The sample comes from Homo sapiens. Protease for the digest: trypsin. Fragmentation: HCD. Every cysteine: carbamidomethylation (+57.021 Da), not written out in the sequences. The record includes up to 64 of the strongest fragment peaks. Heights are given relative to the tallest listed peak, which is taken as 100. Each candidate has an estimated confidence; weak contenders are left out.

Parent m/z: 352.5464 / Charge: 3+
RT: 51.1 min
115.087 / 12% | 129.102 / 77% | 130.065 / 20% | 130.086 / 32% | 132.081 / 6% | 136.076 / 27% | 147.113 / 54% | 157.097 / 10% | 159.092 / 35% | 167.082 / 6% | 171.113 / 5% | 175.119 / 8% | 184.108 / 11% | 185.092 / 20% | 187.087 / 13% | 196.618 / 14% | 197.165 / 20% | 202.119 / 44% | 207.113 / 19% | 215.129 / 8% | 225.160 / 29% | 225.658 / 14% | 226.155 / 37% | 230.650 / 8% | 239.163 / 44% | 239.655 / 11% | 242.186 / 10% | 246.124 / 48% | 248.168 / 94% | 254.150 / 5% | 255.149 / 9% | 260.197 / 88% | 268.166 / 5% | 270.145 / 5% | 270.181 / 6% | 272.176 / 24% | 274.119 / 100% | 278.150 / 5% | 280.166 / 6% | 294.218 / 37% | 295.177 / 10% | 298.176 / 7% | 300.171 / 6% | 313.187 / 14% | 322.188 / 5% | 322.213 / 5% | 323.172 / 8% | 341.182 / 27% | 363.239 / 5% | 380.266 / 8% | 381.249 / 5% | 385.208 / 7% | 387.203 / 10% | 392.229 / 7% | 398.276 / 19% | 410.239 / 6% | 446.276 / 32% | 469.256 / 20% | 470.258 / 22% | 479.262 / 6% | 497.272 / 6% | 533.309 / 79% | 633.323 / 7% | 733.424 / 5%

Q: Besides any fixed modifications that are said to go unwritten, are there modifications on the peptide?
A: No modifications to list.

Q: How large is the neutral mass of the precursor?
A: Evaluating 3 × (m/z − 1.00728) gives 1054.617 Da.

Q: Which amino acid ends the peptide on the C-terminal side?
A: Lysine, K.

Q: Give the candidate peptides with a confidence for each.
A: PKPSISWLK - very strong

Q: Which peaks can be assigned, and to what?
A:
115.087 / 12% none | 129.102 / 77% y1-H2O | 130.065 / 20% none | 130.086 / 32% y1-NH3 | 132.081 / 6% none | 136.076 / 27% none | 147.113 / 54% y1 | 157.097 / 10% none | 159.092 / 35% immonium W | 167.082 / 6% none | 171.113 / 5% none | 175.119 / 8% none | 184.108 / 11% none | 185.092 / 20% none | 187.087 / 13% none | 196.618 / 14% b4-H2O^2 | 197.165 / 20% none | 202.119 / 44% none | 207.113 / 19% none | 215.129 / 8% y3-NH3^2 | 225.160 / 29% none | 225.658 / 14% none | 226.155 / 37% b2 | 230.650 / 8% none | 239.163 / 44% none | 239.655 / 11% none | 242.186 / 10% y2-H2O | 246.124 / 48% none | 248.168 / 94% none | 254.150 / 5% none | 255.149 / 9% none | 260.197 / 88% y2 | 268.166 / 5% none | 270.145 / 5% none | 270.181 / 6% none | 272.176 / 24% none | 274.119 / 100% none | 278.150 / 5% none | 280.166 / 6% int PSI-H2O | 294.218 / 37% none | 295.177 / 10% int KPS-H2O | 298.176 / 7% int PSI | 300.171 / 6% none | 313.187 / 14% int KPS | 322.188 / 5% none | 322.213 / 5% none | 323.172 / 8% none | 341.182 / 27% none | 363.239 / 5% none | 380.266 / 8% none | 381.249 / 5% none | 385.208 / 7% int PSIS | 387.203 / 10% int ISW | 392.229 / 7% b4-H2O | 398.276 / 19% none | 410.239 / 6% b4 | 446.276 / 32% y3 | 469.256 / 20% none | 470.258 / 22% none | 479.262 / 6% none | 497.272 / 6% none | 533.309 / 79% y4 | 633.323 / 7% none | 733.424 / 5% y6